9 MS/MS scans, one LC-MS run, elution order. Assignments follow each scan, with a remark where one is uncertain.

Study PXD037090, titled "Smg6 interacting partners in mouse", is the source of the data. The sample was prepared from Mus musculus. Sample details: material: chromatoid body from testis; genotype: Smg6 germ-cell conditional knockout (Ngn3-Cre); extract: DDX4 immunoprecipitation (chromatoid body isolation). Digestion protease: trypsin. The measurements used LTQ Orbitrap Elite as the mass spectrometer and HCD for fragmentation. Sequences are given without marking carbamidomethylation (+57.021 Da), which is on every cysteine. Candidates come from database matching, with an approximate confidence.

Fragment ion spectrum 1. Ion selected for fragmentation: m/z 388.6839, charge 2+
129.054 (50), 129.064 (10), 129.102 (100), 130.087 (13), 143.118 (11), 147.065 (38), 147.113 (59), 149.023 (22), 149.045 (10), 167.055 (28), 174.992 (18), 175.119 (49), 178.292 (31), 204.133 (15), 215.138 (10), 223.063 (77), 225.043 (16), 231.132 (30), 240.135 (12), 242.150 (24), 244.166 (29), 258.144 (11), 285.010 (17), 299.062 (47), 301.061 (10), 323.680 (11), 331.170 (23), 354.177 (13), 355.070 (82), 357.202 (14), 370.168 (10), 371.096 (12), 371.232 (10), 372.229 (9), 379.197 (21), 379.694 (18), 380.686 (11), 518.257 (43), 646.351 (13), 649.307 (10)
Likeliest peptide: unidentified
Measured neutral mass: 775.353 Da

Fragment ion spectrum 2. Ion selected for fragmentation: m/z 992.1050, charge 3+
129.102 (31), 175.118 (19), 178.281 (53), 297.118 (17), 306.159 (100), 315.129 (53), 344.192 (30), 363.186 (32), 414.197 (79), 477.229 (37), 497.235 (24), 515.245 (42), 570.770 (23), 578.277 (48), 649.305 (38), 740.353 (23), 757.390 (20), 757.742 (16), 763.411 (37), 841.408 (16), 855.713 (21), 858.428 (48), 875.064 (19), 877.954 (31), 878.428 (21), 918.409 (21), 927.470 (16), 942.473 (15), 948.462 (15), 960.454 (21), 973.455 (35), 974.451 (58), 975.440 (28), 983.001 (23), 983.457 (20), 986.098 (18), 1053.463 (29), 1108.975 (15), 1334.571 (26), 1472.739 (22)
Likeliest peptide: unidentified
Measured neutral mass: 2973.293 Da

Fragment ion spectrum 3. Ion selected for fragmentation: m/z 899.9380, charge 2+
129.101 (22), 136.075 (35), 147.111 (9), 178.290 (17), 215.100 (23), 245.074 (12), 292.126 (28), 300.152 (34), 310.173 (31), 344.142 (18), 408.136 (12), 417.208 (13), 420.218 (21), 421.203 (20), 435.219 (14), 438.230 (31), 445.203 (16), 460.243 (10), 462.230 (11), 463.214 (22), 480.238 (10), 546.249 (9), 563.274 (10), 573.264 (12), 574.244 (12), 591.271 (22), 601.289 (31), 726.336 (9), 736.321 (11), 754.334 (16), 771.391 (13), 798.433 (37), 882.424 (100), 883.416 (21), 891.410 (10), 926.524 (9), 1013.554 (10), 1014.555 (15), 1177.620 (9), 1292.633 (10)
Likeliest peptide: VDEYDYSKPIQGQQK selected as M+1 (90%)
Measured neutral mass: 1797.861 Da (M+1 peak)
Annotation: 147.111 is y1 | 460.243 is y4 | 798.433 is y7 | 926.524 is y8 | 1013.554 is y9 | 215.100 is b2 | 344.142 is b3 | 129.101 is y1-H2O | 136.075 is immonium Y | 1014.555 is y9 iso1

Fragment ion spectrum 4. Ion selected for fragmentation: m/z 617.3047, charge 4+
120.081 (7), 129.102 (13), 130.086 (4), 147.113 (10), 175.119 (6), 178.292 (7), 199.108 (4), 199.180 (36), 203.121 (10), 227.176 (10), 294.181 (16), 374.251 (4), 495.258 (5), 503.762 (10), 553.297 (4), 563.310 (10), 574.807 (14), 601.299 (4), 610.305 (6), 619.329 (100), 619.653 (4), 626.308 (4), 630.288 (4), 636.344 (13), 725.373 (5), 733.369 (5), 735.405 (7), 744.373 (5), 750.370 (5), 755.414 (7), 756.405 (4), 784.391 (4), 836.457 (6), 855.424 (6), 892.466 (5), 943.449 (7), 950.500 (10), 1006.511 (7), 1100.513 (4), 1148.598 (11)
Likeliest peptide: unknown
Measured neutral mass: 2465.190 Da

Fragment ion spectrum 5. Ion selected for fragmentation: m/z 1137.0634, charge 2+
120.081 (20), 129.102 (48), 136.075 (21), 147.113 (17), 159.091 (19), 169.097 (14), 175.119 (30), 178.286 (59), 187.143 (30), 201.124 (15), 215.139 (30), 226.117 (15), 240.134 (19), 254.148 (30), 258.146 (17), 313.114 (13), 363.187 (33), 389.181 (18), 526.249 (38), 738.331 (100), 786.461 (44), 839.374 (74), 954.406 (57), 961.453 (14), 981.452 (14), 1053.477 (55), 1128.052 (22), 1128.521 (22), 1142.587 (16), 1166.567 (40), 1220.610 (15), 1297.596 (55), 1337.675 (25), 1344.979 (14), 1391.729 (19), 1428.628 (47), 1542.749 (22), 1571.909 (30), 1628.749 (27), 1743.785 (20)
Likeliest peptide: no peptide assigned
Measured neutral mass: 2272.112 Da

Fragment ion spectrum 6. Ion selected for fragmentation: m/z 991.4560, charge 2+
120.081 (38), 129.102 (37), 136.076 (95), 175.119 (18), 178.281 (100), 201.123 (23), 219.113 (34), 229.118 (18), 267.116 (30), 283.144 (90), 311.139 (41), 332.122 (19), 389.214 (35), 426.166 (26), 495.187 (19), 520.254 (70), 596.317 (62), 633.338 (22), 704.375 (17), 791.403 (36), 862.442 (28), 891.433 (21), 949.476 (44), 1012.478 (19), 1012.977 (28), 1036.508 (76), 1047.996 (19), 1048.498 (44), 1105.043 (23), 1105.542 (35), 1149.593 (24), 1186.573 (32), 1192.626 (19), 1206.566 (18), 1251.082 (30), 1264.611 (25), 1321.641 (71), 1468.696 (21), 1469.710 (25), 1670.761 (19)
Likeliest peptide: unassigned
Measured neutral mass: 1980.897 Da
Seems to contain ions of: YFDSFGDLSSASAIMGNAK (2+, m/z 990.96): 311.139 is b2 | 389.214 is y4 | 426.166 is b3 | 520.254 is y5 | 633.338 is y6 | 704.375 is y7 | 791.403 is y8 | 862.442 is y9 | 949.476 is y10 | 1036.508 is y11 | 1149.593 is y12 | 1321.641 is y14 | 1670.761 is y17

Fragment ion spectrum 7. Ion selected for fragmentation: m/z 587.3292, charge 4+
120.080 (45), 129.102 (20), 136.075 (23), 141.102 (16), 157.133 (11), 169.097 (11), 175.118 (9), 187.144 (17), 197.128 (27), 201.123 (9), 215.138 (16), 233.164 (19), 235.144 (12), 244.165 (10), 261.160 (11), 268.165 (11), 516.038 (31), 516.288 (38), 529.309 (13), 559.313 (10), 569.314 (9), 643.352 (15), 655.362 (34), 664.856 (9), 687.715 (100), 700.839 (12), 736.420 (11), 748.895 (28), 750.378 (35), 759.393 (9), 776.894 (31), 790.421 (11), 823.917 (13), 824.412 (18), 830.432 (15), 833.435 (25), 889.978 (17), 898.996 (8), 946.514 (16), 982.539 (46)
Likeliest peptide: LTAPPAALLCHLDEALRPLFK (35%)
Measured neutral mass: 2345.288 Da
Annotation: 982.539 is y17^2+ | 655.362 is y17^3+ | 687.715 is y18^3+ | 516.038 is y18^4+ | 215.138 is b2 | 129.102 is y1-H2O | 889.978 is y15-NH3^2+ | 197.128 is b2-H2O | 268.165 is b3-H2O | 187.144 is a2 | 120.080 is immonium F | 516.288 is y18^4+ iso1

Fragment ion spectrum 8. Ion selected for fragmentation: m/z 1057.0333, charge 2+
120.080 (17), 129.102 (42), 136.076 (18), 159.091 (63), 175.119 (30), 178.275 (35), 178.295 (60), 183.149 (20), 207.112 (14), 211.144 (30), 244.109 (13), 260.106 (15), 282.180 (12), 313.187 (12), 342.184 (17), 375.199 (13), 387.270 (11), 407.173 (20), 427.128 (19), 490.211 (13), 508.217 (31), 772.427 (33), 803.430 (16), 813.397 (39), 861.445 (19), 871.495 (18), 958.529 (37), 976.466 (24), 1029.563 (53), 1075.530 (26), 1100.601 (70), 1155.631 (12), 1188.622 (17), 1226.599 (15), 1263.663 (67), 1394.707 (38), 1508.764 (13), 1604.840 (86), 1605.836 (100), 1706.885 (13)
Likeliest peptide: no peptide assigned
Measured neutral mass: 2112.052 Da
Seems to contain ions of: YGWTPLMYAASVANAELVR (2+, m/z 1056.53): 175.119 is y1 | 387.270 is y3 | 407.173 is b3 | 508.217 is b4 | 772.427 is y7 | 871.495 is y8 | 958.529 is y9 | 1029.563 is y10 | 1100.601 is y11 | 1263.663 is y12 | 1394.707 is y13 | 1604.840 is y15

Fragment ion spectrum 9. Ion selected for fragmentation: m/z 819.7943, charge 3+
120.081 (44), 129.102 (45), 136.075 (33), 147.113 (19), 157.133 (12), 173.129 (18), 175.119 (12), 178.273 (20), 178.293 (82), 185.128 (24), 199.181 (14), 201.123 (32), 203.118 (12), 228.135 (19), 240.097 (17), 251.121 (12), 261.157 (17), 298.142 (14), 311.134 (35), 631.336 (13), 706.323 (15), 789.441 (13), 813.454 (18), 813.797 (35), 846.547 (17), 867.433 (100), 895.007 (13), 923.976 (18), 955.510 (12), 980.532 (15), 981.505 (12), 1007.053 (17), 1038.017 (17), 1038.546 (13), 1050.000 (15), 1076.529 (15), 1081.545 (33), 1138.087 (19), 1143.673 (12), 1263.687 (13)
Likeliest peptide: not identified
Measured neutral mass: 2456.361 Da